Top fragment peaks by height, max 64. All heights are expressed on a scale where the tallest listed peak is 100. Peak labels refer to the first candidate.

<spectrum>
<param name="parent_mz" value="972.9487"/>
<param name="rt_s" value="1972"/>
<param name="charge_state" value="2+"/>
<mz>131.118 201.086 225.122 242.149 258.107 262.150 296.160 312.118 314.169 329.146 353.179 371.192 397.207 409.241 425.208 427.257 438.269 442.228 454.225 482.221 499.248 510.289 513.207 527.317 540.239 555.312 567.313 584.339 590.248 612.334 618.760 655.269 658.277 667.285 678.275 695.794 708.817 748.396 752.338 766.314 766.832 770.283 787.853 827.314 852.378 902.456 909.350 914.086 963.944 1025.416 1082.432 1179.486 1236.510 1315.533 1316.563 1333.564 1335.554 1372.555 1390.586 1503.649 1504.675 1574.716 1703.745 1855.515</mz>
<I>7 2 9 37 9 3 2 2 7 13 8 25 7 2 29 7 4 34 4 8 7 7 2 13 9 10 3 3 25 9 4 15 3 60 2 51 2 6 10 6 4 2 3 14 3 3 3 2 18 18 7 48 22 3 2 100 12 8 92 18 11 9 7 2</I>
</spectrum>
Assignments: 262.150 y2 +SR, 425.208 y3 +Y, 540.239 y4 +D, 655.269 y5 +D, 770.283 y6 +D, 827.314 y7 +G, 1025.416 y9 +PT, 513.207 y9^2, 1082.432 y10 +G, 1179.486 y11 +P, 590.248 y11^2, 1236.510 y12 +G, 618.760 y12^2, 1333.564 y13 +P, 667.285 y13^2, 1390.586 y14 +G, 695.794 y14^2, 1503.649 y15 +L, 752.338 y15^2, 1574.716 y16 +A, 787.853 y16^2, 1703.745 y17 +E, 852.378 y17^2, 242.149 b2 +LQ, 371.192 b3 +E, 442.228 b4 +A, 555.312 b5 +L, 612.334 b6 +G, 658.277 y13-H2O^2, 1372.555 y14-H2O, 225.122 b2-NH3, 353.179 b3-H2O, 748.396 b8-H2O, 527.317 a5, 584.339 a6, 963.944 p-H2O^2, 201.086 internal EA, 258.107 internal QE, 296.160 internal EAL-H2O, 314.169 internal EAL, 329.146 internal QEA
Suggested sequence: LQEALGPGPGPTGDDDYSR
How sure: firm
Modifications: none | Chemical formula: C82H125N23O32 | Calculated mass: 1943.8861 Da | Mass error: -1.7 ppm | Bonds covered: 15 of 18 | Protein: Probable thioesterase PNKD (PNKD, Q8N490) | Order not fixed by the main ion series: L1-Q2, P11-T12, S18-R19

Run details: Material from Homo sapiens was analysed. The method of fragmentation was HCD.